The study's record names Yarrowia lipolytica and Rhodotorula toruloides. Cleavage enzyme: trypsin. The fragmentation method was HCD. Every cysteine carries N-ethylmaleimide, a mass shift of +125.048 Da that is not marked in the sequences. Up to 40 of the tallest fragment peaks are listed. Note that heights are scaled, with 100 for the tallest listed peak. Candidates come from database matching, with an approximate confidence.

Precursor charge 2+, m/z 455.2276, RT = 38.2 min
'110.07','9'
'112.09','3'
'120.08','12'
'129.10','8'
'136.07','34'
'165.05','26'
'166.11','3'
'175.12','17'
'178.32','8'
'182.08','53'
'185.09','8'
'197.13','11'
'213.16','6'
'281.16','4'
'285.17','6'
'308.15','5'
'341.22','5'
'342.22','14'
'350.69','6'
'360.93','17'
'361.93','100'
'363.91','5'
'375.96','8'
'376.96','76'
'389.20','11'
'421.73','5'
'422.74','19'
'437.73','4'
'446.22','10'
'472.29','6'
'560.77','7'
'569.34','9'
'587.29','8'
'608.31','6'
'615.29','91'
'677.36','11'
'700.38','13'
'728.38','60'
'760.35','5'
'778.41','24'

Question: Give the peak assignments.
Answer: y1+ +Y 182.08, y5+ 677.36, y6+ +T 778.41, b3+ +MTR 389.20, b5+ +PE 615.29, b5++ 308.15, b6+ +I 728.38, a6+ 700.38, precursor-H2O++ 446.22, imm. R-NH3 112.09, imm. Y 136.07

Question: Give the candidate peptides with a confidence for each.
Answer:
1. MTRPEIY | 98%

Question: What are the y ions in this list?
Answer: y1, y5 and y6.

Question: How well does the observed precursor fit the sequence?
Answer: Theoretical m/z 455.2286; mass error -2.1 ppm.

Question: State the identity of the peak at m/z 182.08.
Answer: The ion observed at m/z 182.08 is y1+. It represents the last residue (Y), charge 1+.

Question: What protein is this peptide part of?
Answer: non-specific serine/threonine protein kinase (Rt10032_c03g1670, A0A511KB97, Rhodotorula toruloides), residues 478 to 484 (other genes whose proteins hold it: 3).